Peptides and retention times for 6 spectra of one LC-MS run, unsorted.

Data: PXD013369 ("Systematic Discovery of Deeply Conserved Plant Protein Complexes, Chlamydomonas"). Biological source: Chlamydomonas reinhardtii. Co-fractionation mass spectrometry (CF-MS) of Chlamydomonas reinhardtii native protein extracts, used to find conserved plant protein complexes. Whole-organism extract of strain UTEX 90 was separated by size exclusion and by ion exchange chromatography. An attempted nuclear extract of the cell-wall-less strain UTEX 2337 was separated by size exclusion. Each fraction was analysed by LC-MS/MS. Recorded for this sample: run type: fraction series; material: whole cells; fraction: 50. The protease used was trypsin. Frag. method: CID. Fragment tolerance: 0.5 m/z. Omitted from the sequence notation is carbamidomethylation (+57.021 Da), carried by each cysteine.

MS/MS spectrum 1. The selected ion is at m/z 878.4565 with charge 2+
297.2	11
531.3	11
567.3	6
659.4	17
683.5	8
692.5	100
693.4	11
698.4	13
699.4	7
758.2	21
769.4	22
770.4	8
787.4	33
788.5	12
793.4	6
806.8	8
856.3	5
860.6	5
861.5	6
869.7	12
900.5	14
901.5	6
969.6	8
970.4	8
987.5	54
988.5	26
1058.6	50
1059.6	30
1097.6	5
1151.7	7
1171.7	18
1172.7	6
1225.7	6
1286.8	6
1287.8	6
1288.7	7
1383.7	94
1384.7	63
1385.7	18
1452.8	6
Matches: {"LGAMPDIASLQQQVER": 0.99}
Matched peaks:
  531.3 y4
  659.4 y5
  787.4 y6
  900.5 y7
  987.5 y8
  1058.6 y9
  1171.7 y10
  1286.8 y11
  1383.7 y12
  692.5 y12++
  758.2 y13++
  793.4 y14++
  698.4 b7
  769.4 b8
  969.6 b10
  1097.6 b11
  1225.7 b12
  1452.8 b14
  683.5 y12-H2O++
  567.3 b6-H2O
  869.7 p-H2O++
  699.4 b7 M+1
  788.5 y6 M+1
  901.5 y7 M+1
  988.5 y8 M+1
  1059.6 y9 M+1
  1172.7 y10 M+1
  1384.7 y12 M+1
Retention time: 51.4 min

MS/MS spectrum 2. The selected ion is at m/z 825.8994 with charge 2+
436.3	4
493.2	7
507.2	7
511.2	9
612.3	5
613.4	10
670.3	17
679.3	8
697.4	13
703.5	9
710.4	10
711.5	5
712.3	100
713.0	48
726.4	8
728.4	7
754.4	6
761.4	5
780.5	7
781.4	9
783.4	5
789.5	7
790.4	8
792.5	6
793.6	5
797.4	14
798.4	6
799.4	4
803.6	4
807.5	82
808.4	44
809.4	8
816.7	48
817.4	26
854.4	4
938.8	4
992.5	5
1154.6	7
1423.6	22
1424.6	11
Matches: {"QVPATGQDAIYATCR": 0.99}
Matched peaks:
  436.3 y3
  507.2 y4
  670.3 y5
  783.4 y6
  854.4 y7
  1154.6 y10
  1423.6 y13
  712.3 y13++
  797.4 b8
  703.5 y13-H2O++
  780.5 b8-NH3
  816.7 p-H2O++
  798.4 b8 M+1
  1424.6 y13 M+1
Retention time: 31.9 min

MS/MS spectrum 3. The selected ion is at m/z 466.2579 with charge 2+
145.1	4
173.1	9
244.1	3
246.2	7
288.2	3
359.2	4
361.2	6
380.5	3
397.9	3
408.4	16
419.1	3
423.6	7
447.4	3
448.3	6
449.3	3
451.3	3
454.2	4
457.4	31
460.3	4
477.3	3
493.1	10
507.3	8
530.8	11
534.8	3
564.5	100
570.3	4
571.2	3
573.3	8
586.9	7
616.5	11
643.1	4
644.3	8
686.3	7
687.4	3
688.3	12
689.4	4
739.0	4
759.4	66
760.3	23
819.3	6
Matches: {"TAADLVDVK": 0.99}
Matched peaks:
  246.2 y2
  361.2 y3
  460.3 y4
  573.3 y5
  688.3 y6
  759.4 y7
  173.1 b2
  244.1 b3
  359.2 b4
  686.3 b7
  454.2 b5-H2O
  145.1 a2
  457.4 p-H2O++
  687.4 b7 M+1
  689.4 y6 M+1
  760.3 y7 M+1
Retention time: 27.9 min

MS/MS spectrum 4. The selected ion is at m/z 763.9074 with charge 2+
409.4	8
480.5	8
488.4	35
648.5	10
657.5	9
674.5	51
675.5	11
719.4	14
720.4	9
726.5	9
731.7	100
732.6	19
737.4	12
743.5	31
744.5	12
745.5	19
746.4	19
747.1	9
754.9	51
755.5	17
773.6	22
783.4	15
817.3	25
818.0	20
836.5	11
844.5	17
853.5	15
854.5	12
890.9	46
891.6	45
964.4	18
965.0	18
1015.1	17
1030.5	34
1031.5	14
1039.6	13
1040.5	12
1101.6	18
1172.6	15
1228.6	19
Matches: {"QLLAAGEAVWGQQR": 0.99}
Matched peaks:
  488.4 y4
  674.5 y5
  773.6 y6
  844.5 y7
  1030.5 y9
  1101.6 y10
  1172.6 y11
  853.5 b9
  1039.6 b10
  657.5 y5-NH3
  409.4 b4-NH3
  480.5 b5-NH3
  737.4 b8-NH3
  836.5 b9-NH3
  754.9 p-H2O++
  675.5 y5 M+1
  1031.5 y9 M+1
Retention time: 46.4 min

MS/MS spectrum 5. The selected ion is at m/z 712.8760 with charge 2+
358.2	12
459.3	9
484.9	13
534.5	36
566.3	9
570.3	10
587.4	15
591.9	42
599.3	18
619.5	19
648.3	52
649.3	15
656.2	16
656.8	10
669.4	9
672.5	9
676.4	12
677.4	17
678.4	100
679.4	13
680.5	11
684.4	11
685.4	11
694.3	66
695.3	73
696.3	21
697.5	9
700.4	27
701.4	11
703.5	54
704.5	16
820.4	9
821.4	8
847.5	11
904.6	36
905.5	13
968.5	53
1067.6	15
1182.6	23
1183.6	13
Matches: {"LEDYGFIQSKPK": 0.99}
Matched peaks:
  459.3 y4
  587.4 y5
  700.4 y6
  847.5 y7
  904.6 y8
  1067.6 y9
  534.5 y9++
  1182.6 y10
  591.9 y10++
  358.2 b3
  570.3 y5-NH3
  820.4 b7-H2O
  703.5 p-H2O++
  701.4 y6 M+1
  905.5 y8 M+1
  1183.6 y10 M+1
Retention time: 31.7 min

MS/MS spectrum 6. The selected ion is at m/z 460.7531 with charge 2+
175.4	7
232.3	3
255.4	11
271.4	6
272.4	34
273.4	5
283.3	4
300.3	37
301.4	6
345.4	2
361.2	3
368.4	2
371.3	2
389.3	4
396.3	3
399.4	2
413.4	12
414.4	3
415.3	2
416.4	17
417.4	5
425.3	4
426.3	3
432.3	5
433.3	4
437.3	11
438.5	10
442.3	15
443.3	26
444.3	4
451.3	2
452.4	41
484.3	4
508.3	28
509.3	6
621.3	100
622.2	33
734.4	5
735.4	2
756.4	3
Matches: {"WLLAFDR": 0.99}
Matched peaks:
  437.3 y3
  508.3 y4
  621.3 y5
  734.4 y6
  300.3 b2
  413.4 b3
  484.3 b4
  272.4 a2
  414.4 b3 M+1
  509.3 y4 M+1
  622.2 y5 M+1
  735.4 y6 M+1
Retention time: 51.7 min